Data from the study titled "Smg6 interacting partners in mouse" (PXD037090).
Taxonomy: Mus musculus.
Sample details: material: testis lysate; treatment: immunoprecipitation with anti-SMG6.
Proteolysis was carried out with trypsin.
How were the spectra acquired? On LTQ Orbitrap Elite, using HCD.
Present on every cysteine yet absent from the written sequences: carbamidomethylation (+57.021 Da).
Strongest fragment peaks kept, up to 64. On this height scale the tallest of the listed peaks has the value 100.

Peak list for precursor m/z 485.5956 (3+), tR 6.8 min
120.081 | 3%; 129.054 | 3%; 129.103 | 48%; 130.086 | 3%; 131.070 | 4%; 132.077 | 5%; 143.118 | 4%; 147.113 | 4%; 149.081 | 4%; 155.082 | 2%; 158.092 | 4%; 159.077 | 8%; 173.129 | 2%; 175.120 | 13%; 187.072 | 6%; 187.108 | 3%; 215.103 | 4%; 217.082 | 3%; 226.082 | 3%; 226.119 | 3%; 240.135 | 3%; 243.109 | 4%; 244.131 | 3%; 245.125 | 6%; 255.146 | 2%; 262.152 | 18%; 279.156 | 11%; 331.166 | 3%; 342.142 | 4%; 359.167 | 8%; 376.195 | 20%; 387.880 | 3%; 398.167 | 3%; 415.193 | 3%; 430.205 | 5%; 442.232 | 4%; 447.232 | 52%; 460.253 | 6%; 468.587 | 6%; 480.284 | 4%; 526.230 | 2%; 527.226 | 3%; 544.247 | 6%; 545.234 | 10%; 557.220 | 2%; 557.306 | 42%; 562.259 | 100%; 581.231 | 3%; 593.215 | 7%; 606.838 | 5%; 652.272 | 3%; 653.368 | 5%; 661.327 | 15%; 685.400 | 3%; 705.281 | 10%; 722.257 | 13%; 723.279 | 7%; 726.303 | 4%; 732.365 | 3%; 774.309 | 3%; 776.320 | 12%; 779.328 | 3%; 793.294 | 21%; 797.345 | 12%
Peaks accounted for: 175.120 (y1 +R), 460.253 (y4 +STP), 557.306 (y5 +P), 279.156 (y5++), 685.400 (y6 +K), 606.838 (y11++), 243.109 (b2 +NQ), 158.092 (y1-NH3), 255.146 (y2-NH3), 226.082 (b2-NH3)
Top candidate: NQNGKDLKPSTPR [likely, 75%] / none of these [long shot, 25%]
Observed mass: 1453.765 Da